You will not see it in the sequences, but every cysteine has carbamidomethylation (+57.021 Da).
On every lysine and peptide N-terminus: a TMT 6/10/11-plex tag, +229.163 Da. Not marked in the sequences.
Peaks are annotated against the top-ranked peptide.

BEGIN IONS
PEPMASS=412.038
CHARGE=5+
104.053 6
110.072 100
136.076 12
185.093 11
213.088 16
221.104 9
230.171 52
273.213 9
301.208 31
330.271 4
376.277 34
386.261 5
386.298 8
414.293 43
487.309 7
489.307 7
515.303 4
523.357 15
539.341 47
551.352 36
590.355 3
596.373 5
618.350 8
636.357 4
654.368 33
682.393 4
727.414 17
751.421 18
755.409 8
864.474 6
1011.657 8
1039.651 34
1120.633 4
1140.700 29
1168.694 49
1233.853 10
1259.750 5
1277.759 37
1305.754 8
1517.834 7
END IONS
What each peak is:
y1+ +K: 376.277
y2+ +Y: 539.341
y3+ +D: 654.368
y4+ +P: 751.421
b1+ +A: 301.208
b2+ +L: 414.293
b3+ +H: 551.352
b4+ +M: 682.393
b5+ +K: 1039.651
b6+ +E: 1168.694
b7+ +H: 1305.754
b9+ +PD: 1517.834
y3-H2O+: 636.357
a1+: 273.213
a2+: 386.298
a3+: 523.357
a5+: 1011.657
a6+: 1140.700
a7+: 1277.759
PD-CO internal: 185.093
PD internal: 213.088
KE internal: 487.309
MK internal: 489.307
MKE internal: 618.350
HMKE internal: 755.409
immonium M: 104.053
immonium H: 110.072
immonium Y: 136.076
intact tag: 230.171
Proposed peptide: ALHMKEHPDYK
Chance of being right: 99%
Molecular formula: C85[13C]12H153N20[15N]3O23S | Theoretical neutral mass: 2055.1544 Da | Bonds covered: 10 of 10 | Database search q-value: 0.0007

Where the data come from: The sample was sourced from Homo sapiens. Recorded for this sample: strain: iPSC line with NKX2-1 GFP and SFTPC tdTomato reporters; material: iPSC-derived alveolar epithelial type 2 cells; genotype: doxycycline-inducible KRAS G12D in AAVS1; extract: whole proteome; tmt mix: doxycycline vs vehicle. Enzyme used for proteolysis: trypsin. MS/MS acquired on Q Exactive HF-X. The software merged each recognised isotope cluster into one peak at charge 1.